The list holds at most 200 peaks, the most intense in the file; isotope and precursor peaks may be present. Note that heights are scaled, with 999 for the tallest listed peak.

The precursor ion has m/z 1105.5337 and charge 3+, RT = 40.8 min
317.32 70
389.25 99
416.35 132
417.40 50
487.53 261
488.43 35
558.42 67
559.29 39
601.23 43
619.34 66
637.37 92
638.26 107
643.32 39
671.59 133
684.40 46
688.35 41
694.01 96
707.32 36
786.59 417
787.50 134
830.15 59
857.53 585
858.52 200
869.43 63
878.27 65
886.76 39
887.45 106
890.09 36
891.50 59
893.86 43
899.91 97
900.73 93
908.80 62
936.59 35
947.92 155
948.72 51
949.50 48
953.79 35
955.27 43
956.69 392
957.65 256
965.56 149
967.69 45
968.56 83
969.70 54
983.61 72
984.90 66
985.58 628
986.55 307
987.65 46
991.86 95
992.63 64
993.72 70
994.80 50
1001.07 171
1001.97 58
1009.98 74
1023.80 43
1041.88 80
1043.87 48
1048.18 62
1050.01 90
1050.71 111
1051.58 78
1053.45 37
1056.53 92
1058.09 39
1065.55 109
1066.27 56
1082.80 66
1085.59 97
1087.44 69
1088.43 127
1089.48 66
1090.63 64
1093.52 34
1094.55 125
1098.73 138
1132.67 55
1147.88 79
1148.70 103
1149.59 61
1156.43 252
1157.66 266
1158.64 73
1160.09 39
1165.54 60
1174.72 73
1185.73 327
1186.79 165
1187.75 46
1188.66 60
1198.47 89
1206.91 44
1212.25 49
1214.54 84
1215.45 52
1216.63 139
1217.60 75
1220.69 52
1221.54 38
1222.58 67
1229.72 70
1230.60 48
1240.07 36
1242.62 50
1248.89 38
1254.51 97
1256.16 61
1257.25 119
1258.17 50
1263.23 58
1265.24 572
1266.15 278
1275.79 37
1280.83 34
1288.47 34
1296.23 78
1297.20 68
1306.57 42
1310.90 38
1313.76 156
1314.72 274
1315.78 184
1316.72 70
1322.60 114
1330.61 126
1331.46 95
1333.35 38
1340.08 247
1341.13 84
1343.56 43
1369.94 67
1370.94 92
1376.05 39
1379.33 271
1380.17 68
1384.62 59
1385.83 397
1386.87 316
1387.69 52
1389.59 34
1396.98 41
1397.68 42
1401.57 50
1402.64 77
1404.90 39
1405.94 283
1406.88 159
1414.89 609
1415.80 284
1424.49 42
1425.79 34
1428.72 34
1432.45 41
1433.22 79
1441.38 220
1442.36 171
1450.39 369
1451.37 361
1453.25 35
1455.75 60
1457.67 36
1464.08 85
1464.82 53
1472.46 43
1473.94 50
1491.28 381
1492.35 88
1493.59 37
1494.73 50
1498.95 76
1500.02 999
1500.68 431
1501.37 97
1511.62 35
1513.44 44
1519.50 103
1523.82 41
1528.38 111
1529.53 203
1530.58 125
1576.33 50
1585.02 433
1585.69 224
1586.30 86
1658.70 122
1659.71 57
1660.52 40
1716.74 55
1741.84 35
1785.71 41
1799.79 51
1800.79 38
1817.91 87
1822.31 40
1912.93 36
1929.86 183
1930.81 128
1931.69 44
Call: C[Carbamidomethyl]EVTFSYNSQNAQEGTIAESIQADLAAVGIK (prob. 99%)
Formula: C141H224N38O52S | Matched intensity: 54% | Bonds covered: 27 of 30 | Neutral mass: 3313.579 Da | Residues whose order the peaks leave open: C1-E2, T4-F5, G15-T16
Ions assigned: 317.32 is y3 +GIK, 416.35 is y4 +V, 558.42 is y6 +AA, 671.59 is y7 +L, 786.59 is y8 +D, 857.53 is y9 +A, 985.58 is y10 +Q, 1098.73 is y11 +I, 1185.73 is y12 +S, 1314.72 is y13 +E, 1385.83 is y14 +A, 1498.95 is y15 +I, 1050.01 is y21²⁺, 1157.66 is y23²⁺ +SQ, 1214.54 is y24²⁺ +N, 1296.23 is y25²⁺ +Y, 1340.08 is y26²⁺ +S, 1464.08 is y28²⁺ +TF, 1513.44 is y29²⁺ +V, 389.25 is b3 +C[Carbamidomethyl]EV, 637.37 is b5 +TF, 887.45 is b7 +SY, 1088.43 is b9 +NS, 1216.63 is b10 +Q, 1330.61 is b11 +N, 1401.57 is b12 +A, 1529.53 is b13 +Q, 1658.70 is b14 +E, 1929.86 is b17 +GTI, 965.56 is b17²⁺, 1001.07 is b18²⁺ +A, 1065.55 is b19²⁺ +E, 1265.24 is b23²⁺, 1322.60 is b24²⁺ +D, 1379.33 is b25²⁺ +L, 1414.89 is b26²⁺ +A, 1450.39 is b27²⁺ +A, 1500.02 is b28²⁺ +V, 1528.38 is b29²⁺ +G, 1585.02 is b30²⁺ +I, 968.56 is y10-NH3, 1148.70 is y23-H2O²⁺, 619.34 is b5-H2O, 869.43 is b7-H2O, 1198.47 is b10-H2O, 1384.62 is b12-NH3, 1511.62 is b13-H2O, 899.91 is b16-H2O²⁺, 956.69 is b17-H2O²⁺, 1056.53 is b19-H2O²⁺, 1313.76 is b24-H2O²⁺, 1441.38 is b27-H2O²⁺, 417.40 is y4+i, 787.50 is y8+i, 969.70 is y10-NH3+i, 986.55 is y10+i, 1089.48 is b9+i, 1186.79 is y12+i, 1217.60 is b10+i, 1315.78 is y13+i, 1331.46 is b11+i, 1386.87 is y14+i, 1530.58 is b13+i, 1659.71 is b14+i, 1930.81 is b17+i

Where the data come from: Taxon: Eubacterium limosum. The sample: strain: ATCC 8486; genome: CP019962.1; material: cells; treatment: gamma-butyrobetaine as growth substrate; dose: 50 mM; medium: defined anaerobic low salt medium. Proteins were proteolysed with trypsin. The instrument used was Orbitrap Fusion. Fragment tolerance: 0.5 m/z.